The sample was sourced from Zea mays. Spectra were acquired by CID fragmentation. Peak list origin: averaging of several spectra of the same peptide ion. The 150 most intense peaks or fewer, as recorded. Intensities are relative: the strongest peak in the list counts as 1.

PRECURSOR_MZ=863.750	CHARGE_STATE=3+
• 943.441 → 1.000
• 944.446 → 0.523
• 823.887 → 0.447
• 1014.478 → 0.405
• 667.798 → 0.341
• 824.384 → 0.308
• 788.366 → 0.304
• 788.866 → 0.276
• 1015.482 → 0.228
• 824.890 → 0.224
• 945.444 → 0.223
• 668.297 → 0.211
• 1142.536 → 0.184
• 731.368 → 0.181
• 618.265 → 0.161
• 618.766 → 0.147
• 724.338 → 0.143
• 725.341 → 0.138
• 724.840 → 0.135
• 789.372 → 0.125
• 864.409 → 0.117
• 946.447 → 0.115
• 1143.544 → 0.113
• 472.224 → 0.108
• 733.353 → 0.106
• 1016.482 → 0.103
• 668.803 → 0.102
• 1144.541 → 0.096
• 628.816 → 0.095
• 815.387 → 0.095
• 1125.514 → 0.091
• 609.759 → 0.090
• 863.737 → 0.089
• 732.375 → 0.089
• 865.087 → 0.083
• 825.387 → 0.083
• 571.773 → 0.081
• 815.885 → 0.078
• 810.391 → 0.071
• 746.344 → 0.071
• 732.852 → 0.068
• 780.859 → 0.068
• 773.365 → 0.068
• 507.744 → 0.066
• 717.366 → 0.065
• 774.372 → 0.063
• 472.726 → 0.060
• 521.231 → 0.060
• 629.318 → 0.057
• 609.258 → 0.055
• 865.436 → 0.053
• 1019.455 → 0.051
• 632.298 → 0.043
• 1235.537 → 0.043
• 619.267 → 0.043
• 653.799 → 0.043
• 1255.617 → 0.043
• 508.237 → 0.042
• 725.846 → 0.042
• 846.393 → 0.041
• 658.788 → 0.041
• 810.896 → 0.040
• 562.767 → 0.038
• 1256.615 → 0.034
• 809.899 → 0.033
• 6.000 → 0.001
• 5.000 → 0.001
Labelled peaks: y4 (521.231); y6 +PI (731.368); y7 +D (846.393); y8 +P (943.441); y8^2 (472.224); y9 +A (1014.478); y9^2 (507.744); y10 +Q (1142.536); y10^2 (571.773); y11 +L (1255.617); y21^3 (810.391); b5 (632.298); b6 +N (746.344); b8 +C(+57.02)L (1019.455); b10 +SE (1235.537); b10^2 (618.265); b11^2 +V (667.798); b12^2 +L (724.338); b13^2 +Q (788.366); b14^2 +A (823.887); y10-17 (1125.514); y10-18^2 (562.767); y13-18^2 (733.353); b10-18^2 (609.258); b10-17^2 (609.759); b11-18^2 (658.788); prec^3 (863.737); internal PDPINM (668.297); y8^2 isotope (472.726); y9^2 isotope (508.237); b10^2 isotope (618.766); b10^2 2nd isotope (619.267); b12^2 isotope (724.840); b12^2 2nd isotope (725.341); b12^2 3rd isotope (725.846); y6 isotope (732.375); b13^2 isotope (788.866); b13^2 2nd isotope (789.372); b14^2 isotope (824.384); b14^2 2nd isotope (824.890); b14^2 3rd isotope (825.387); y8 isotope (944.446); y8 2nd isotope (945.444); y8 3rd isotope (946.447); y9 isotope (1015.482); y9 2nd isotope (1016.482); y10 isotope (1143.544); y10 2nd isotope (1144.541); y11 isotope (1256.615)
Sequence: C(+57.02)KETLNC(+57.02)LSEVLQAPDPINMEK - 99%
Molecular formula: C108H181N29O38S3; Intensity explained: 87%